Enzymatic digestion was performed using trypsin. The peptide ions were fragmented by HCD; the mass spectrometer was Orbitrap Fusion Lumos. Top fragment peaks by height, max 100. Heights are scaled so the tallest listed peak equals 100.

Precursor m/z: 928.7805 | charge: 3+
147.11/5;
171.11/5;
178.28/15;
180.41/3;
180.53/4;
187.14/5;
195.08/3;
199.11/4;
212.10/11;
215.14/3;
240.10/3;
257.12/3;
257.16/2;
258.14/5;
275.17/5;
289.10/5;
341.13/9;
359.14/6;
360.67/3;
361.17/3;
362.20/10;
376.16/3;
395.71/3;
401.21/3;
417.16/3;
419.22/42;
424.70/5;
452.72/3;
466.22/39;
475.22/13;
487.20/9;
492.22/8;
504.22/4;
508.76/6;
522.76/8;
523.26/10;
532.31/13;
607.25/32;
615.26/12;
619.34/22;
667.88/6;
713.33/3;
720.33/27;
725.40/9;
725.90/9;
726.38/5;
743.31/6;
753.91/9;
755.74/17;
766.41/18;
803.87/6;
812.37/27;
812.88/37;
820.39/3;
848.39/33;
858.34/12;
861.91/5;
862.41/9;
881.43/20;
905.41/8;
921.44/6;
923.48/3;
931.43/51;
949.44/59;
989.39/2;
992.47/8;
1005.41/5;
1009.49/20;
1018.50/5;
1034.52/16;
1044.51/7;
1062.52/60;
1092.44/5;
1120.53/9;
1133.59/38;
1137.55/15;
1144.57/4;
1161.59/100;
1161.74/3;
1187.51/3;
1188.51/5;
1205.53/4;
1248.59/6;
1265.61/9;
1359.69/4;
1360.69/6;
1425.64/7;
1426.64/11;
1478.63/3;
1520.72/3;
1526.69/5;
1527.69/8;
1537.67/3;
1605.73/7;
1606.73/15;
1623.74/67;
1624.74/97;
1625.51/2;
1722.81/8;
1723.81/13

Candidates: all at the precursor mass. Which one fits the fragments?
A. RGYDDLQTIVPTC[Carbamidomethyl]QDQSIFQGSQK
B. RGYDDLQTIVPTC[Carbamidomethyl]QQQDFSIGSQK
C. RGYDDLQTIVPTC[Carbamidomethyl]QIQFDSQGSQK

Candidate B. Matched ions (b and y): 24 for A, 29 for B and 25 for C.

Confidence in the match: 0.99
Annotated peaks: 147.11 y1+, 171.11 internal IG, 187.14 internal TI-CO, 199.11 internal PT, 215.14 internal TI, 257.12 internal QQ, 257.16 y2-H2O+, 258.14 y2-NH3+, 275.17 y2+, 289.10 internal C[Carbamidomethyl]Q, 341.13 internal PTC[Carbamidomethyl]-H2O, 359.14 internal PTC[Carbamidomethyl], 360.67 b6++, 362.20 y3+, 401.21 y4-H2O+, 417.16 internal C[Carbamidomethyl]QQ, 419.22 y4+, 424.70 b7++, 466.22 b8-H2O++, 475.22 b8++, 487.20 internal PTC[Carbamidomethyl]Q, 492.22 b4+, 522.76 b9-H2O++, 523.26 b9-H2O++ M+1, 532.31 y5+, 607.25 b5+, 615.26 internal PTC[Carbamidomethyl]QQ, 619.34 y6+, 713.33 y12++, 720.33 b6+, 743.31 internal PTC[Carbamidomethyl]QQQ, 766.41 y7+, 803.87 y14-NH3++, 812.37 y14++, 812.88 y14++ M+1, 820.39 a7+, 848.39 b7+, 861.91 y15++, 862.41 y15++ M+1, 881.43 y8+, 921.44 a8+, 931.43 b8-H2O+, 949.44 b8+, 992.47 y9-NH3+, 1009.49 y9+, 1034.52 a9+, 1044.51 b9-H2O+, 1062.52 b9+, 1120.53 y10-NH3+, 1133.59 a10+, 1137.55 y10+, 1161.59 b10+, 1248.59 y11-NH3+, 1265.61 y11+, 1359.69 b12+, 1360.69 b12+ M+1, 1425.64 y12+, 1426.64 y12+ M+1, 1526.69 y13+, 1527.69 y13+ M+1, 1605.73 y14-H2O+, 1606.73 y14-NH3+, 1623.74 y14+, 1624.74 y14+ M+1, 1722.81 y15+, 1723.81 y15+ M+1